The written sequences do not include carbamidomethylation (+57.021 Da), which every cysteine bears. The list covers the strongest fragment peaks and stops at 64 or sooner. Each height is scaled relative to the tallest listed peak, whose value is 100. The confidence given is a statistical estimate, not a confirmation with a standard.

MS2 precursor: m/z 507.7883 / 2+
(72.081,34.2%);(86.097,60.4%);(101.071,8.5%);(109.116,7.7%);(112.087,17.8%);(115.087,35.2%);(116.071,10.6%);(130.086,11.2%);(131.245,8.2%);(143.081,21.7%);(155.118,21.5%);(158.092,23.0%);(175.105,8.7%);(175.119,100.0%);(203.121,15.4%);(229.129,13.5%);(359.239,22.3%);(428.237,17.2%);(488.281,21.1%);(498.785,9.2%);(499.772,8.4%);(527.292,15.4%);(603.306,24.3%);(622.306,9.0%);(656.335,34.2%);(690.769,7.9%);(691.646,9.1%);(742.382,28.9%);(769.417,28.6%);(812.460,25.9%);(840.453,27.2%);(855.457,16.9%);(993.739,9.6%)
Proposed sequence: AALRDELAR, 0.99
Mods: none; Calculated monoisotopic mass: 1013.5618 Da; Precursor mass error: +0.3 ppm; Explained intensity: 76%; Bond coverage: 6 of 8; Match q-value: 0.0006; Precursor neutral mass: 1013.562 Da
Ion assignments: y1 175.119; y3 359.239; y4 488.281; y5 603.306; b2 143.081; b5 527.292; b6 656.335; b7 769.417; b8 840.453; y1-NH3 158.092; y2-NH3 229.129; y6-NH3 742.382; y7-NH3 855.457; y7-NH3^2 428.237; a2 115.087; a8 812.460; precursor-H2O^2 498.785; L/I immonium 86.097; R-NH3 immonium 112.087

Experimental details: The study's record names Leishmania tarentolae and Trypanosoma cruzi cruzi. Cleaved with trypsin. The mass spectrometer used for acquisition was Q Exactive.